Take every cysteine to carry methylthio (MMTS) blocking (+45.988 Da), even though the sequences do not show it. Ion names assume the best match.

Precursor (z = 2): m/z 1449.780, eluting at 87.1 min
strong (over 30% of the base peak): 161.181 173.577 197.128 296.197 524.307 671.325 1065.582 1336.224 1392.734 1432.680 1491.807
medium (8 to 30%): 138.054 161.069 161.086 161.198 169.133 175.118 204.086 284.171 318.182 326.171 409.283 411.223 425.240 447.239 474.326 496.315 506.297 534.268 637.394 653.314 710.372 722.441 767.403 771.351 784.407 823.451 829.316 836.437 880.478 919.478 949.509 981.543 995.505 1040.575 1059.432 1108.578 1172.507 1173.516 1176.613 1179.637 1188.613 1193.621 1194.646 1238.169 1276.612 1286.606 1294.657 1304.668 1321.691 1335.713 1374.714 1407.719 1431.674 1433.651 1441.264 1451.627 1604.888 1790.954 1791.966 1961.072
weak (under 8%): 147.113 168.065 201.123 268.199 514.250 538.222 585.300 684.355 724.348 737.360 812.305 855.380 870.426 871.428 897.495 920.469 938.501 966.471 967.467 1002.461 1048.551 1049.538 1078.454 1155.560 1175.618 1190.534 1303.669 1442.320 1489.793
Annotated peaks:
| m/z | ion |
|---|---|
| 147.113 | y1 |
| 169.133 | internal-PV-CO |
| 197.128 | internal-PV |
| 201.123 | a2 |
| 284.171 | y2 |
| 296.197 | internal-PVV |
| 326.171 | b3 |
| 409.283 | internal-IPVV |
| 425.240 | b4 |
| 447.239 | y3 |
| 496.315 | a5 |
| 506.297 | b5-H2O |
| 524.307 | b5 |
| 534.268 | y4 |
| 637.394 | b6 |
| 653.314 | y5-H2O |
| 671.325 | y5 |
| 784.407 | y6 |
| 823.451 | b8 |
| 880.478 | y7-NH3 |
| 897.495 | y7 |
| 920.469 | b9-H2O |
| 995.505 | b10 |
| 1048.551 | y9-NH3 |
| 1065.582 | y9 |
| 1108.578 | b11 |
| 1175.618 | y10-H2O |
| 1176.613 | y10-NH3 |
| 1294.657 | b12 |
| 1303.669 | y11-H2O |
| 1304.668 | y11-NH3 |
| 1321.691 | y11 |
| 1335.713 | y24 2+ |
| 1336.224 | y24 2+ M+1 |
| 1374.714 | y12-H2O |
| 1392.734 | y12 |
| 1441.264 | parent-NH3 2+ |
| 1491.807 | y13 |
| 1604.888 | y14 |
| 1790.954 | y15 |
| 1791.966 | y15 M+1 |
| 1961.072 | y17 |
Interpretation: DIPVVIDADGLWLVAQQPALIHSYHK (secure)
Mods: none | Molecular formula: C135H208N34O37 | Intensity explained: 54% | Cleavages seen: 21 of 25 | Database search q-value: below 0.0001 | Protein: ATP-dependent (S)-NAD(P)H-hydrate dehydratase (Naxd, Q9CZ42) | Protein's organism: Mus musculus | Precursor neutral mass: 2897.545 Da

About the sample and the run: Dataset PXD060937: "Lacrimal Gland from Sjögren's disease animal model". Sample source (organism): Mus musculus. The protease here was trypsin. The measurements used Orbitrap Fusion ETD as the mass spectrometer and HCD for fragmentation.